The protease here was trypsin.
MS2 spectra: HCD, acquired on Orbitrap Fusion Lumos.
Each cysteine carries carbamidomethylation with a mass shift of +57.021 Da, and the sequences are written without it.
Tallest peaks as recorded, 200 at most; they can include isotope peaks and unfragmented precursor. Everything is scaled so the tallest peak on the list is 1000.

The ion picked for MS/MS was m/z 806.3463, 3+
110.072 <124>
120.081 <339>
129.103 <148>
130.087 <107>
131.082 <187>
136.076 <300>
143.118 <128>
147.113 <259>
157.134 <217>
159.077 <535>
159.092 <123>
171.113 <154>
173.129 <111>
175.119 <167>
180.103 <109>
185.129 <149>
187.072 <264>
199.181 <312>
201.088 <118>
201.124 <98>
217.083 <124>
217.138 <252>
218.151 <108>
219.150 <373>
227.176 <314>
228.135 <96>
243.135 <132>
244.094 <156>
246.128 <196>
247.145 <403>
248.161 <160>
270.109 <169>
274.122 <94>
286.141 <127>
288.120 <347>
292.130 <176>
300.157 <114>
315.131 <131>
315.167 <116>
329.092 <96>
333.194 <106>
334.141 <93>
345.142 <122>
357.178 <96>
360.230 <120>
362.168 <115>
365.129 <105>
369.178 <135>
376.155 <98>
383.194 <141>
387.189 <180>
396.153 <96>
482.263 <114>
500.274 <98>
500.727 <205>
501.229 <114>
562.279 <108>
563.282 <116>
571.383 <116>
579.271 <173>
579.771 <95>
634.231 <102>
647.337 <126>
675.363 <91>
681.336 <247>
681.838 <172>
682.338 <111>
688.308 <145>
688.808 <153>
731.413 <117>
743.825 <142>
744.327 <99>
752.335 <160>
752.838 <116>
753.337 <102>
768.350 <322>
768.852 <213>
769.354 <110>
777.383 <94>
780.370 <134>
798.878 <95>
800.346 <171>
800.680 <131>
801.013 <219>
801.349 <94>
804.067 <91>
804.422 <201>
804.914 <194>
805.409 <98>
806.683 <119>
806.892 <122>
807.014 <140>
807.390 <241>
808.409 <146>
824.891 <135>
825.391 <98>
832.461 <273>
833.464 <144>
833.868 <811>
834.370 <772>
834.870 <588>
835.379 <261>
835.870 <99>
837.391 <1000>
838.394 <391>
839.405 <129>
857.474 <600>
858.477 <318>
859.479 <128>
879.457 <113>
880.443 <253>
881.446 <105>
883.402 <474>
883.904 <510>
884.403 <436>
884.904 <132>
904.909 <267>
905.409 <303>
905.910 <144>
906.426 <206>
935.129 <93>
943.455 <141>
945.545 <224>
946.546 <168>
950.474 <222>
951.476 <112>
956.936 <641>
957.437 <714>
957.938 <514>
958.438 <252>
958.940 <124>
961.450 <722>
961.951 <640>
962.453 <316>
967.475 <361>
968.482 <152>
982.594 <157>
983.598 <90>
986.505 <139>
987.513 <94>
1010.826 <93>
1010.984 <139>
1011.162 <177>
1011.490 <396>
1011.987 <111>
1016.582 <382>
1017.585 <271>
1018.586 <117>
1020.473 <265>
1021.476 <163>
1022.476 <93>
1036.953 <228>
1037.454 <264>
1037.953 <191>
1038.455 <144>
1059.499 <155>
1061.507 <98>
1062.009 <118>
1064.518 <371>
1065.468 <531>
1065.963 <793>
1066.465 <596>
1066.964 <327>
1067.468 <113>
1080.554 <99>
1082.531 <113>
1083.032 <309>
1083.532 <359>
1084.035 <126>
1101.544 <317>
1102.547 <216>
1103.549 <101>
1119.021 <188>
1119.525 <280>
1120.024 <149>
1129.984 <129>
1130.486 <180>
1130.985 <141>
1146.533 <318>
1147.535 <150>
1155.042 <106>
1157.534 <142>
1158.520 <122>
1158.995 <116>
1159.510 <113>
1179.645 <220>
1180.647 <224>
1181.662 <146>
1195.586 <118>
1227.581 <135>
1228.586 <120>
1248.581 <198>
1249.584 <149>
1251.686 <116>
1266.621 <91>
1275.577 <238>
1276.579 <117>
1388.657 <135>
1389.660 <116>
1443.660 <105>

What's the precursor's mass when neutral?
From (m/z − 1.00728) × 3 we get 2416.017 Da.

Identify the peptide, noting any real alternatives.
1. TGEGCFVYQSMHNACLNLCR, 0.99

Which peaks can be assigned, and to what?
y1: 175.119
y4: 562.279
y5: 675.363
y7: 906.426
y8: 1020.473
y9: 1157.534
y9²⁺: 579.271
y11²⁺: 688.308
y12²⁺: 752.335
y13²⁺: 833.868
y14²⁺: 883.402
y15²⁺: 956.936
y16²⁺: 1036.953
y17²⁺: 1065.468
y18²⁺: 1129.984
b2: 159.077
b3: 288.120
b4: 345.142
y12-NH3²⁺: 743.825
b3-H2O: 270.109
b6-H2O: 634.231
a2: 131.082
precursor-H2O³⁺: 800.346
internal GEG: 244.094
internal GCF: 365.129
H immonium: 110.072
F immonium: 120.081
Y immonium: 136.076
y9²⁺ iso1: 579.771
y11²⁺ iso1: 688.808
y12-NH3²⁺ iso1: 744.327
y12²⁺ iso1: 752.838
y12²⁺ iso2: 753.337
precursor-H2O³⁺ iso1: 800.680
precursor-H2O³⁺ iso2: 801.013
precursor-H2O³⁺ iso3: 801.349
y13²⁺ iso1: 834.370
y13²⁺ iso2: 834.870
y13²⁺ iso3: 835.379
y14²⁺ iso1: 883.904
y14²⁺ iso2: 884.403
y14²⁺ iso3: 884.904
y15²⁺ iso1: 957.437
y15²⁺ iso2: 957.938
y15²⁺ iso3: 958.438
y8 iso1: 1021.476
y8 iso2: 1022.476
y16²⁺ iso1: 1037.454
y16²⁺ iso2: 1037.953
y16²⁺ iso3: 1038.455
y17²⁺ iso1: 1065.963
y17²⁺ iso2: 1066.465
y17²⁺ iso3: 1066.964
y18²⁺ iso1: 1130.486
y18²⁺ iso2: 1130.985

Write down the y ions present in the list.
y1, y4, y5, y7, y8, y9, y11, y12, y13, y14, y15, y16, y17 and y18.

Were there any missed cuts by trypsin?
There are none.

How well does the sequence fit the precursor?
Computed m/z 806.3466, giving -0.4 ppm error.